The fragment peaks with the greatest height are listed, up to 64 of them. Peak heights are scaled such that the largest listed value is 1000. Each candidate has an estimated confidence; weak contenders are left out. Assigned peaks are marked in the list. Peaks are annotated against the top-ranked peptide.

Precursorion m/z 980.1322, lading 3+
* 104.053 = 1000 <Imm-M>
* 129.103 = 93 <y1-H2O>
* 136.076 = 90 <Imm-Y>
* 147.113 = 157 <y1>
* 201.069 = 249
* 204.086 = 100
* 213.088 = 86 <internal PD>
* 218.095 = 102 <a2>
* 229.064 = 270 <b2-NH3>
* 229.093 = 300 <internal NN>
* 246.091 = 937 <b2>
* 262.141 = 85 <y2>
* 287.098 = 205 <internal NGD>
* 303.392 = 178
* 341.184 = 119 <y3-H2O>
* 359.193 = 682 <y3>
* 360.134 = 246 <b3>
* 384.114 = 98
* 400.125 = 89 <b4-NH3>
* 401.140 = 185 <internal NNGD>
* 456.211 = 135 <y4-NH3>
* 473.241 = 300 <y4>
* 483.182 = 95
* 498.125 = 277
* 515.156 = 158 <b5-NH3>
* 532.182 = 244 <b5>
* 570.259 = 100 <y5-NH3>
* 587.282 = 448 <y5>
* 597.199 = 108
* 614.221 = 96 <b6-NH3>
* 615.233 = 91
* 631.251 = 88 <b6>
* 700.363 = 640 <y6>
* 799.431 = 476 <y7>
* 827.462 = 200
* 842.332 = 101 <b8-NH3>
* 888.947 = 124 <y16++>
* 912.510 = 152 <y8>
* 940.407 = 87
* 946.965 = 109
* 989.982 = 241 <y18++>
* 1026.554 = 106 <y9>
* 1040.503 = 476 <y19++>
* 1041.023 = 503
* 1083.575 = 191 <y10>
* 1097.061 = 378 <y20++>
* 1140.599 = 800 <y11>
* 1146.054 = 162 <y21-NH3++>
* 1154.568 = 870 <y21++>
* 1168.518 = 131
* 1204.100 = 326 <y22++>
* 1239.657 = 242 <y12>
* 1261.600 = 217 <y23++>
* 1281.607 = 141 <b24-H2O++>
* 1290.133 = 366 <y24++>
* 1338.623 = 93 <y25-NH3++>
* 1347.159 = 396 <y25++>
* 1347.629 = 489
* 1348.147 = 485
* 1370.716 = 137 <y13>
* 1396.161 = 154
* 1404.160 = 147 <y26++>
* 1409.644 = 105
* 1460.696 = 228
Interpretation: MNNGDVDLTSDRYSMVGGNLVINNPDK [0.99]
PTMs: none
Monoisotopic mass: 2937.3597 Da
Error: +5.1 ppm
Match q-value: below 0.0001
Source protein: Contactin-1 (CNTN1, Q12860)
Residues: 79-105
Taxon: Homo sapiens
Order not fixed by the main ion series: S10-D11, R12-S14

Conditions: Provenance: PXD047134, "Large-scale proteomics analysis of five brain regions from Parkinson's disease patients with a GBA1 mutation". Species: Homo sapiens. Experimental condition: material: brain tissue; clinical group: idiopathic Parkinson's disease. Digestion protease: trypsin. Data were collected with HCD fragmentation on Q Exactive HF.